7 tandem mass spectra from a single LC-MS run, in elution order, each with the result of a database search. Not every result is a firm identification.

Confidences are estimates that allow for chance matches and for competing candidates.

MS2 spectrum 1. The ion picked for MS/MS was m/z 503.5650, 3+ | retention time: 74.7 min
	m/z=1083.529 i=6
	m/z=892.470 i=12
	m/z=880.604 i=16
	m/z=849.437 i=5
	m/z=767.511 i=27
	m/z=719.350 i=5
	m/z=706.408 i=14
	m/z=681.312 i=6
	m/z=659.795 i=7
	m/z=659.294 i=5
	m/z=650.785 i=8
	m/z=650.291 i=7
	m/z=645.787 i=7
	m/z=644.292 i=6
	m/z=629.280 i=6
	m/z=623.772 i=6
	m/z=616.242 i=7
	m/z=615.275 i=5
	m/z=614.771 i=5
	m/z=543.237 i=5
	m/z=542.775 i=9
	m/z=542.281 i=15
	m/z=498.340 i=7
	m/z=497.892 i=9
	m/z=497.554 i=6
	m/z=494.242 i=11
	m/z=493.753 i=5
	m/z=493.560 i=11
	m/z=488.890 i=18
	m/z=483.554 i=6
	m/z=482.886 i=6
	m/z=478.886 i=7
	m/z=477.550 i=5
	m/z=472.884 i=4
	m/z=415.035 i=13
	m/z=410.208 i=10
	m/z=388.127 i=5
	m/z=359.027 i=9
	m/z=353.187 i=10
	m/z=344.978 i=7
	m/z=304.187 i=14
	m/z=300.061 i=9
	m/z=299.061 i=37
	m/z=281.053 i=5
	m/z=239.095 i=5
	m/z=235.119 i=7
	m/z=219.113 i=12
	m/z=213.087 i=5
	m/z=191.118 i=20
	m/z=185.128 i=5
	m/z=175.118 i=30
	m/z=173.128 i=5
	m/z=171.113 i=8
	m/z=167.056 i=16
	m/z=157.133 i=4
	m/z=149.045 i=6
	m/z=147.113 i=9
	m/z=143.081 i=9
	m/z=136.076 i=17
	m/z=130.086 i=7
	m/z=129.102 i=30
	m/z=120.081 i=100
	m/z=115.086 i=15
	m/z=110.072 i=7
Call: FATSDLNDLYRR with a calcium ion in place of two protons (+37.947 Da) (unlocalised)
Confidence in the match: possible
Neutral mass: 1507.673 Da
Peak assignments:
	m/z=1083.529 i=6 label=unknown
	m/z=892.470 i=12 label=unknown
	m/z=880.604 i=16 label=unknown
	m/z=849.437 i=5 label=unknown
	m/z=767.511 i=27 label=unknown
	m/z=719.350 i=5 label=unknown
	m/z=706.408 i=14 label=unknown
	m/z=681.312 i=6 label=y11^2
	m/z=659.795 i=7 label=unknown
	m/z=659.294 i=5 label=unknown
	m/z=650.785 i=8 label=unknown
	m/z=650.291 i=7 label=unknown
	m/z=645.787 i=7 label=y10^2
	m/z=644.292 i=6 label=unknown
	m/z=629.280 i=6 label=unknown
	m/z=623.772 i=6 label=unknown
	m/z=616.242 i=7 label=unknown
	m/z=615.275 i=5 label=unknown
	m/z=614.771 i=5 label=unknown
	m/z=543.237 i=5 label=y8-17^2
	m/z=542.775 i=9 label=unknown
	m/z=542.281 i=15 label=unknown
	m/z=498.340 i=7 label=unknown
	m/z=497.892 i=9 label=precursor-17^3
	m/z=497.554 i=6 label=precursor-18^3
	m/z=494.242 i=11 label=y7^2
	m/z=493.753 i=5 label=unknown
	m/z=493.560 i=11 label=unknown
	m/z=488.890 i=18 label=unknown
	m/z=483.554 i=6 label=unknown
	m/z=482.886 i=6 label=unknown
	m/z=478.886 i=7 label=unknown
	m/z=477.550 i=5 label=unknown
	m/z=472.884 i=4 label=unknown
	m/z=415.035 i=13 label=unknown
	m/z=410.208 i=10 label=unknown
	m/z=388.127 i=5 label=unknown
	m/z=359.027 i=9 label=unknown
	m/z=353.187 i=10 label=unknown
	m/z=344.978 i=7 label=unknown
	m/z=304.187 i=14 label=y4^2
	m/z=300.061 i=9 label=unknown
	m/z=299.061 i=37 label=unknown
	m/z=281.053 i=5 label=unknown
	m/z=239.095 i=5 label=unknown
	m/z=235.119 i=7 label=unknown
	m/z=219.113 i=12 label=b2
	m/z=213.087 i=5 label=unknown
	m/z=191.118 i=20 label=a2
	m/z=185.128 i=5 label=unknown
	m/z=175.118 i=30 label=y1
	m/z=173.128 i=5 label=unknown
	m/z=171.113 i=8 label=unknown
	m/z=167.056 i=16 label=unknown
	m/z=157.133 i=4 label=unknown
	m/z=149.045 i=6 label=unknown
	m/z=147.113 i=9 label=unknown
	m/z=143.081 i=9 label=unknown
	m/z=136.076 i=17 label=imm(Y)
	m/z=130.086 i=7 label=unknown
	m/z=129.102 i=30 label=unknown
	m/z=120.081 i=100 label=imm(F)
	m/z=115.086 i=15 label=unknown
	m/z=110.072 i=7 label=unknown

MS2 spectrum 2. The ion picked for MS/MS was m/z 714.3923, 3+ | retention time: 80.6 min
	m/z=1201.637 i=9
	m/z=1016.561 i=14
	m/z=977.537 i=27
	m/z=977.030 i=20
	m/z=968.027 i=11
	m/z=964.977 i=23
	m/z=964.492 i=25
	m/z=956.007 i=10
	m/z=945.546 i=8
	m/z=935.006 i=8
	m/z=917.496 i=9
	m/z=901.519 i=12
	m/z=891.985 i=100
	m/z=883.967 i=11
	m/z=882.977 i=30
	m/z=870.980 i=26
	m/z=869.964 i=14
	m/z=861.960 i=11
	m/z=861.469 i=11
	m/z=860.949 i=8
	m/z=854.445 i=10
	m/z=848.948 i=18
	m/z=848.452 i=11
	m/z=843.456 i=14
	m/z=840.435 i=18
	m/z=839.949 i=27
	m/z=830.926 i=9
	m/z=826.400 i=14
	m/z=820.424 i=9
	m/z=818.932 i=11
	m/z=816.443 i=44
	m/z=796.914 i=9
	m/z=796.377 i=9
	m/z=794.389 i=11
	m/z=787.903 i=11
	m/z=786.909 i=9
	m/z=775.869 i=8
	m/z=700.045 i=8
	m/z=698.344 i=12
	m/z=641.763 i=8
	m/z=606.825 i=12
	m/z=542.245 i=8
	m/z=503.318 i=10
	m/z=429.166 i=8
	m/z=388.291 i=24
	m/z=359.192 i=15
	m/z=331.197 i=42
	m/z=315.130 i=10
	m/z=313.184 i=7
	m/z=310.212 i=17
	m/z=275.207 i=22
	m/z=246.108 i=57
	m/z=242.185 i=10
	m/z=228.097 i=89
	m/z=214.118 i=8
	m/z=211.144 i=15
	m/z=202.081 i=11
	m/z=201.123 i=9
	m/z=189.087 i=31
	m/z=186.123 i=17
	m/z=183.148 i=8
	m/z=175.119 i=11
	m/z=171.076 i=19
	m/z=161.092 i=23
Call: none found
Neutral mass: 2140.155 Da

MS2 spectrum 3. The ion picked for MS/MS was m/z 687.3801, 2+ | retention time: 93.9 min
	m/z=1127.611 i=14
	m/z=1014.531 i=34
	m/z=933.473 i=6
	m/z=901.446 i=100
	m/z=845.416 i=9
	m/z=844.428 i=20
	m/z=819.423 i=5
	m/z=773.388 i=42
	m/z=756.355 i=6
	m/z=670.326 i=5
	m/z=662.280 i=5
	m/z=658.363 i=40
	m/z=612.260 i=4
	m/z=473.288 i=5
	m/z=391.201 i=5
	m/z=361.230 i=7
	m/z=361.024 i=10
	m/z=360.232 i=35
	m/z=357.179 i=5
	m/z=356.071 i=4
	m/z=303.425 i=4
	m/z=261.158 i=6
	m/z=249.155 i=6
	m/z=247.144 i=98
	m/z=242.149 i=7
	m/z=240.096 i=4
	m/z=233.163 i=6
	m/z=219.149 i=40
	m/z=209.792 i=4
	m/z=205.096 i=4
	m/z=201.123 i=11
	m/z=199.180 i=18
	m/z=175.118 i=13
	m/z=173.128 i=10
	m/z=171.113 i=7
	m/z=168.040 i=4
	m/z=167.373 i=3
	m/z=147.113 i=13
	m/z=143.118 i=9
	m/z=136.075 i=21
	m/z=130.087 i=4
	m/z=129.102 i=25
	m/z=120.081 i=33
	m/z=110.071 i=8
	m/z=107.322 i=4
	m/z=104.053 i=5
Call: VFLIGAN[Deamidated]GQIGQR
Confidence in the match: confident
Molecular formula: C61H100N18O18 | Backbone bonds with an ion: 8 of 12 | Protein: Epimerase (BATR1942_02740, A0ABM5LUL8) | Neutral mass: 1372.746 Da
Peak assignments:
	m/z=1127.611 i=14 label=y11
	m/z=1014.531 i=34 label=y10
	m/z=933.473 i=6 label=unknown
	m/z=901.446 i=100 label=y9
	m/z=845.416 i=9 label=unknown
	m/z=844.428 i=20 label=y8
	m/z=819.423 i=5 label=unknown
	m/z=773.388 i=42 label=y7
	m/z=756.355 i=6 label=y7-17
	m/z=670.326 i=5 label=unknown
	m/z=662.280 i=5 label=unknown
	m/z=658.363 i=40 label=y6
	m/z=612.260 i=4 label=unknown
	m/z=473.288 i=5 label=y4
	m/z=391.201 i=5 label=unknown
	m/z=361.230 i=7 label=unknown
	m/z=361.024 i=10 label=unknown
	m/z=360.232 i=35 label=b3
	m/z=357.179 i=5 label=int IGAN[Deamidated]
	m/z=356.071 i=4 label=unknown
	m/z=303.425 i=4 label=unknown
	m/z=261.158 i=6 label=int FL
	m/z=249.155 i=6 label=unknown
	m/z=247.144 i=98 label=b2
	m/z=242.149 i=7 label=int QI
	m/z=240.096 i=4 label=unknown
	m/z=233.163 i=6 label=int FL-28
	m/z=219.149 i=40 label=a2
	m/z=209.792 i=4 label=unknown
	m/z=205.096 i=4 label=unknown
	m/z=201.123 i=11 label=unknown
	m/z=199.180 i=18 label=unknown
	m/z=175.118 i=13 label=y1
	m/z=173.128 i=10 label=unknown
	m/z=171.113 i=7 label=int IG
	m/z=168.040 i=4 label=unknown
	m/z=167.373 i=3 label=unknown
	m/z=147.113 i=13 label=unknown
	m/z=143.118 i=9 label=int IG-28
	m/z=136.075 i=21 label=unknown
	m/z=130.087 i=4 label=unknown
	m/z=129.102 i=25 label=unknown
	m/z=120.081 i=33 label=imm(F)
	m/z=110.071 i=8 label=unknown
	m/z=107.322 i=4 label=unknown
	m/z=104.053 i=5 label=unknown

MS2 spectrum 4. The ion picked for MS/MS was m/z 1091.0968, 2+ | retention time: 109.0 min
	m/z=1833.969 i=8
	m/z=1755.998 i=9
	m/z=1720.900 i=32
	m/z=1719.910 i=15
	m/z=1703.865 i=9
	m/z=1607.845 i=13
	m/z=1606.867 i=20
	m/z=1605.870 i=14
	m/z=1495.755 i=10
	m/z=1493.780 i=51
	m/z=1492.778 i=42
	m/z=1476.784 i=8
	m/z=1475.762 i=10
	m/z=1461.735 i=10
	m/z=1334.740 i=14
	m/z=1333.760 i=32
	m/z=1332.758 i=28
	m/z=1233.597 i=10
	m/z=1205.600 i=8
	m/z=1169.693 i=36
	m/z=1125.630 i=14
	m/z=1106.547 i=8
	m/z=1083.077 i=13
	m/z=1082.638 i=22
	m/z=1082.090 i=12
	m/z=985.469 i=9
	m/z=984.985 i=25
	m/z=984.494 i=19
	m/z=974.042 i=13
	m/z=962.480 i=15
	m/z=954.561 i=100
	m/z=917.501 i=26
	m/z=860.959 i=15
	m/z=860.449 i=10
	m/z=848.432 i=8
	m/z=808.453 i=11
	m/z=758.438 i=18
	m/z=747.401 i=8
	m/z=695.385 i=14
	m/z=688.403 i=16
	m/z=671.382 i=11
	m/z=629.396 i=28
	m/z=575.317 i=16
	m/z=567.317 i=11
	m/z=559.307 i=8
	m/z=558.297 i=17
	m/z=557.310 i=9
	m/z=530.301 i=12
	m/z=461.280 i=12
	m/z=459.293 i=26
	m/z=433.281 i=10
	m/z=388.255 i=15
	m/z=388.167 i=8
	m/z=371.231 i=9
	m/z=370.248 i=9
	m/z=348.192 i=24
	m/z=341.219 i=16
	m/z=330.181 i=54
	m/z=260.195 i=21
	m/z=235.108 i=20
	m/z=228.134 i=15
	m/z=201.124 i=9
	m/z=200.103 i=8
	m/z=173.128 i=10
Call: FSILNLC[Carbamidomethyl]YSKPVEGLAQIK with an M+1 precursor
Confidence in the match: confident
Molecular formula: C100H162N24O28S | Backbone bonds with an ion: 14 of 18 | Protein: Response regulator aspartate phosphatase (BATR1942_09930, A0ABN3ZBF2) | Neutral mass: 2180.179 Da (M+1 peak)
Peak assignments:
	m/z=1833.969 i=8 label=unknown
	m/z=1755.998 i=9 label=unknown
	m/z=1720.900 i=32 label=y15+i
	m/z=1719.910 i=15 label=y15
	m/z=1703.865 i=9 label=b15-18
	m/z=1607.845 i=13 label=unknown
	m/z=1606.867 i=20 label=y14+i
	m/z=1605.870 i=14 label=y14
	m/z=1495.755 i=10 label=unknown
	m/z=1493.780 i=51 label=y13+i
	m/z=1492.778 i=42 label=y13
	m/z=1476.784 i=8 label=unknown
	m/z=1475.762 i=10 label=y13-17
	m/z=1461.735 i=10 label=unknown
	m/z=1334.740 i=14 label=unknown
	m/z=1333.760 i=32 label=y12+i
	m/z=1332.758 i=28 label=y12
	m/z=1233.597 i=10 label=unknown
	m/z=1205.600 i=8 label=unknown
	m/z=1169.693 i=36 label=y11
	m/z=1125.630 i=14 label=unknown
	m/z=1106.547 i=8 label=unknown
	m/z=1083.077 i=13 label=unknown
	m/z=1082.638 i=22 label=y10
	m/z=1082.090 i=12 label=precursor-17^2
	m/z=985.469 i=9 label=unknown
	m/z=984.985 i=25 label=unknown
	m/z=984.494 i=19 label=unknown
	m/z=974.042 i=13 label=unknown
	m/z=962.480 i=15 label=unknown
	m/z=954.561 i=100 label=y9
	m/z=917.501 i=26 label=unknown
	m/z=860.959 i=15 label=unknown
	m/z=860.449 i=10 label=y15^2
	m/z=848.432 i=8 label=b7
	m/z=808.453 i=11 label=unknown
	m/z=758.438 i=18 label=y7
	m/z=747.401 i=8 label=unknown
	m/z=695.385 i=14 label=unknown
	m/z=688.403 i=16 label=b6
	m/z=671.382 i=11 label=b6-17
	m/z=629.396 i=28 label=y6
	m/z=575.317 i=16 label=b5
	m/z=567.317 i=11 label=int PVEGLA
	m/z=559.307 i=8 label=unknown
	m/z=558.297 i=17 label=b5-17
	m/z=557.310 i=9 label=b5-18
	m/z=530.301 i=12 label=unknown
	m/z=461.280 i=12 label=b4
	m/z=459.293 i=26 label=y4
	m/z=433.281 i=10 label=a4
	m/z=388.255 i=15 label=y3
	m/z=388.167 i=8 label=int NLC[Carbamidomethyl]
	m/z=371.231 i=9 label=y3-17
	m/z=370.248 i=9 label=unknown
	m/z=348.192 i=24 label=b3
	m/z=341.219 i=16 label=int ILN
	m/z=330.181 i=54 label=b3-18
	m/z=260.195 i=21 label=y2
	m/z=235.108 i=20 label=b2
	m/z=228.134 i=15 label=int LN
	m/z=201.124 i=9 label=int SI
	m/z=200.103 i=8 label=int AQ
	m/z=173.128 i=10 label=int SI-28

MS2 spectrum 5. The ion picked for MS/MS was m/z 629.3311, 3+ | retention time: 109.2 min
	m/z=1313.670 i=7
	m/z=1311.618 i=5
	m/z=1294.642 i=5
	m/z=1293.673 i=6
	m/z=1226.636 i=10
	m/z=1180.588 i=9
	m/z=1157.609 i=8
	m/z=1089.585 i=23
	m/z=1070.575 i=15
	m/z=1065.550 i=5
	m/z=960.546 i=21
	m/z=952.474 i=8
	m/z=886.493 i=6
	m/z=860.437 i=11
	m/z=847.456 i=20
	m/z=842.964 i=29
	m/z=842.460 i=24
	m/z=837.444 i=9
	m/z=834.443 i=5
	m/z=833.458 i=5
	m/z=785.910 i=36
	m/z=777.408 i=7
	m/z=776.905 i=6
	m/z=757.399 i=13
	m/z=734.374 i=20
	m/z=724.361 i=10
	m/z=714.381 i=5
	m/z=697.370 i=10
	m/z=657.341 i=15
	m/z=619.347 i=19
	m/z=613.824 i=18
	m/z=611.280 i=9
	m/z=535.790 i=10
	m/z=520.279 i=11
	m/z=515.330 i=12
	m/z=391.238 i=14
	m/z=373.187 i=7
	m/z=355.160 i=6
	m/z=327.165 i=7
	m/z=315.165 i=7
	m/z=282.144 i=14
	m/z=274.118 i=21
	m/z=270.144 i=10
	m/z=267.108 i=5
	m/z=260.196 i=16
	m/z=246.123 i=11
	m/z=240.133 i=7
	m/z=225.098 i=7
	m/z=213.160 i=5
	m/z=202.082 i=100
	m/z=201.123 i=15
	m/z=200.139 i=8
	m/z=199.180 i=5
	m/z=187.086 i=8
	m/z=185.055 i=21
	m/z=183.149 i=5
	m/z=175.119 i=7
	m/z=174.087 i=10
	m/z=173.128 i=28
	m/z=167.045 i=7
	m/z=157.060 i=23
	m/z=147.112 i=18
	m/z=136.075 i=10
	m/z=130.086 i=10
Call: SNLGSLSHELLDVEMLK with an M+1 precursor
Confidence in the match: confident
Molecular formula: C81H137N21O28S | Backbone bonds with an ion: 14 of 16 | Protein: DUF4097 domain-containing protein (BATR1942_15440, A0ABM5M1I2) | Neutral mass: 1884.971 Da (M+1 peak)
Peak assignments:
	m/z=1313.670 i=7 label=y11
	m/z=1311.618 i=5 label=unknown
	m/z=1294.642 i=5 label=unknown
	m/z=1293.673 i=6 label=unknown
	m/z=1226.636 i=10 label=y10
	m/z=1180.588 i=9 label=unknown
	m/z=1157.609 i=8 label=unknown
	m/z=1089.585 i=23 label=y9
	m/z=1070.575 i=15 label=unknown
	m/z=1065.550 i=5 label=unknown
	m/z=960.546 i=21 label=y8
	m/z=952.474 i=8 label=unknown
	m/z=886.493 i=6 label=unknown
	m/z=860.437 i=11 label=unknown
	m/z=847.456 i=20 label=y7
	m/z=842.964 i=29 label=unknown
	m/z=842.460 i=24 label=unknown
	m/z=837.444 i=9 label=unknown
	m/z=834.443 i=5 label=unknown
	m/z=833.458 i=5 label=unknown
	m/z=785.910 i=36 label=y14^2
	m/z=777.408 i=7 label=y14-18^2+i
	m/z=776.905 i=6 label=y14-18^2
	m/z=757.399 i=13 label=y13^2
	m/z=734.374 i=20 label=y6
	m/z=724.361 i=10 label=unknown
	m/z=714.381 i=5 label=unknown
	m/z=697.370 i=10 label=unknown
	m/z=657.341 i=15 label=y11^2
	m/z=619.347 i=19 label=y5
	m/z=613.824 i=18 label=y10^2
	m/z=611.280 i=9 label=unknown
	m/z=535.790 i=10 label=unknown
	m/z=520.279 i=11 label=y4
	m/z=515.330 i=12 label=unknown
	m/z=391.238 i=14 label=y3
	m/z=373.187 i=7 label=unknown
	m/z=355.160 i=6 label=b4-17
	m/z=327.165 i=7 label=unknown
	m/z=315.165 i=7 label=b3
	m/z=282.144 i=14 label=unknown
	m/z=274.118 i=21 label=unknown
	m/z=270.144 i=10 label=unknown
	m/z=267.108 i=5 label=int HE
	m/z=260.196 i=16 label=y2
	m/z=246.123 i=11 label=unknown
	m/z=240.133 i=7 label=unknown
	m/z=225.098 i=7 label=int SH
	m/z=213.160 i=5 label=unknown
	m/z=202.082 i=100 label=b2
	m/z=201.123 i=15 label=int SL
	m/z=200.139 i=8 label=unknown
	m/z=199.180 i=5 label=unknown
	m/z=187.086 i=8 label=unknown
	m/z=185.055 i=21 label=b2-17
	m/z=183.149 i=5 label=unknown
	m/z=175.119 i=7 label=unknown
	m/z=174.087 i=10 label=a2
	m/z=173.128 i=28 label=int SL-28
	m/z=167.045 i=7 label=unknown
	m/z=157.060 i=23 label=unknown
	m/z=147.112 i=18 label=y1
	m/z=136.075 i=10 label=unknown
	m/z=130.086 i=10 label=y1-17

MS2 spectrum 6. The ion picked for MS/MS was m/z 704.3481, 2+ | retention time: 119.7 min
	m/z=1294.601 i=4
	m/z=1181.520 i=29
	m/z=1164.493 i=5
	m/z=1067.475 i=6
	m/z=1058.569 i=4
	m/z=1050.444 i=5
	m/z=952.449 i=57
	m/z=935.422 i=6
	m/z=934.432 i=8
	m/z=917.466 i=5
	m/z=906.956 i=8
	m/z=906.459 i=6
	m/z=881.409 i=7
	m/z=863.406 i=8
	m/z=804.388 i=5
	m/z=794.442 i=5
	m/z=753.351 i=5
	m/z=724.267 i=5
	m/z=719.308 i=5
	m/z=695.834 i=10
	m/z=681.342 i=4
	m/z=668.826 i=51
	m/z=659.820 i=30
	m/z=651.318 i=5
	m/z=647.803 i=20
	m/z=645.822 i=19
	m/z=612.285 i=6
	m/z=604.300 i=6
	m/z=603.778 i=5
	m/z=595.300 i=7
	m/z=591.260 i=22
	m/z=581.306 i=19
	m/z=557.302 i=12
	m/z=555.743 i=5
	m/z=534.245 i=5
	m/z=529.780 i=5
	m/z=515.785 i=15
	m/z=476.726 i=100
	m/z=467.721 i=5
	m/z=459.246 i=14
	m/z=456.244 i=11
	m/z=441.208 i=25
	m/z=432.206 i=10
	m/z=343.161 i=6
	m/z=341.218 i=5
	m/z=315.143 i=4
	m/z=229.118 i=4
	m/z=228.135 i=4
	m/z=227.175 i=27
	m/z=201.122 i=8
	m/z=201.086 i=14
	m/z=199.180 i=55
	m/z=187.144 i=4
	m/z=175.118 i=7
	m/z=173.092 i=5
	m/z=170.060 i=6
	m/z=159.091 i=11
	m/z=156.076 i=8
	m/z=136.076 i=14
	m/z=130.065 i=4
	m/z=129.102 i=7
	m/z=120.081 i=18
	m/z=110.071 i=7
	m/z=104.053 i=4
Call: no reliable match
Neutral mass: 1406.682 Da

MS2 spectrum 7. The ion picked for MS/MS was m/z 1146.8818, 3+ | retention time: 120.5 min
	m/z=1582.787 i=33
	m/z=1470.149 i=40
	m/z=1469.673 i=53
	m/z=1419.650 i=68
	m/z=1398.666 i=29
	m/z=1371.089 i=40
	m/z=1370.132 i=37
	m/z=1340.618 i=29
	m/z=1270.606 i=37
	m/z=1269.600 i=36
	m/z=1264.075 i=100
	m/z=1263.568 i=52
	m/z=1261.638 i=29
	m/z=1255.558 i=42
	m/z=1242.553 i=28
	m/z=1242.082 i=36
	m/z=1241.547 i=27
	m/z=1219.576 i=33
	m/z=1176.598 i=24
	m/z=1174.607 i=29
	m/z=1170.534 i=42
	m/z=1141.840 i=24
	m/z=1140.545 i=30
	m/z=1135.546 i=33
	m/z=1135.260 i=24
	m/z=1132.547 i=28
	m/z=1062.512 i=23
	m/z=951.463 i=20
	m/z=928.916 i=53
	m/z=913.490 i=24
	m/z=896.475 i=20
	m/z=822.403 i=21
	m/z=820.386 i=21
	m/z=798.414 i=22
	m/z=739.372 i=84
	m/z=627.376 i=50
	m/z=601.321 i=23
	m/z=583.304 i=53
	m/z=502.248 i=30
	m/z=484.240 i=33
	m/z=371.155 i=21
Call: TETGLVVNVPFFVNEGDTLVVNTTDGSYVSRA + a calcium ion in place of two protons (+37.947 Da) (site open)
Confidence in the match: possible
Neutral mass: 3437.624 Da
Peak assignments:
	m/z=1582.787 i=33 label=y15
	m/z=1470.149 i=40 label=unknown
	m/z=1469.673 i=53 label=unknown
	m/z=1419.650 i=68 label=y26^2
	m/z=1398.666 i=29 label=unknown
	m/z=1371.089 i=40 label=unknown
	m/z=1370.132 i=37 label=y25^2
	m/z=1340.618 i=29 label=unknown
	m/z=1270.606 i=37 label=y12+i
	m/z=1269.600 i=36 label=y12
	m/z=1264.075 i=100 label=y23^2+i
	m/z=1263.568 i=52 label=y23^2
	m/z=1261.638 i=29 label=unknown
	m/z=1255.558 i=42 label=unknown
	m/z=1242.553 i=28 label=unknown
	m/z=1242.082 i=36 label=unknown
	m/z=1241.547 i=27 label=unknown
	m/z=1219.576 i=33 label=unknown
	m/z=1176.598 i=24 label=unknown
	m/z=1174.607 i=29 label=unknown
	m/z=1170.534 i=42 label=y11
	m/z=1141.840 i=24 label=unknown
	m/z=1140.545 i=30 label=unknown
	m/z=1135.546 i=33 label=unknown
	m/z=1135.260 i=24 label=unknown
	m/z=1132.547 i=28 label=unknown
	m/z=1062.512 i=23 label=unknown
	m/z=951.463 i=20 label=unknown
	m/z=928.916 i=53 label=unknown
	m/z=913.490 i=24 label=b9
	m/z=896.475 i=20 label=b9-17
	m/z=822.403 i=21 label=unknown
	m/z=820.386 i=21 label=unknown
	m/z=798.414 i=22 label=unknown
	m/z=739.372 i=84 label=y7
	m/z=627.376 i=50 label=unknown
	m/z=601.321 i=23 label=b6
	m/z=583.304 i=53 label=b6-18
	m/z=502.248 i=30 label=b5
	m/z=484.240 i=33 label=b5-18
	m/z=371.155 i=21 label=b4-18

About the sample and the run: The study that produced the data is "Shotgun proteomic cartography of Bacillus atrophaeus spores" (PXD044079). Sampled organism(s): Bacillus atrophaeus ATCC 9372. Conditions of this sample: strain: ATCC 9372; material: spores; extract: SDS-PAGE single band, trypsin digest. The digestion used trypsin. Instrument of acquisition: Q Exactive HF.